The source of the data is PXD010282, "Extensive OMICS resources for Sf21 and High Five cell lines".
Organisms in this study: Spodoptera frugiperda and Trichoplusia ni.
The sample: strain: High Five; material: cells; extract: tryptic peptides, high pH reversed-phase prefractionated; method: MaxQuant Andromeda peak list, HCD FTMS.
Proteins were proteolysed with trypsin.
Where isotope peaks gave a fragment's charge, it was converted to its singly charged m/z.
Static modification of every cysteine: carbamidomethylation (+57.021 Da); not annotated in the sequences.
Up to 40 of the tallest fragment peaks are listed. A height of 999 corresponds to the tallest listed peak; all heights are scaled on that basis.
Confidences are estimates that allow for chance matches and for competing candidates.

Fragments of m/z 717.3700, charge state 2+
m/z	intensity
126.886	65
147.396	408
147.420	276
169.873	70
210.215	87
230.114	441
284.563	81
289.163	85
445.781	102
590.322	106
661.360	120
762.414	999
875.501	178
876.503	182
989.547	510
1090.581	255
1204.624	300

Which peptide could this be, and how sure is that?
TQNTNITATTVNR
Match confidence: very high, 99%

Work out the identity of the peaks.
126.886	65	none
147.396	408	none
147.420	276	none
169.873	70	none
210.215	87	none
230.114	441	b2
284.563	81	none
289.163	85	y2
445.781	102	none
590.322	106	y5
661.360	120	y6
762.414	999	y7
875.501	178	y8
876.503	182	y8 13C
989.547	510	y9
1090.581	255	y10
1204.624	300	y11

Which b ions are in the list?
b2.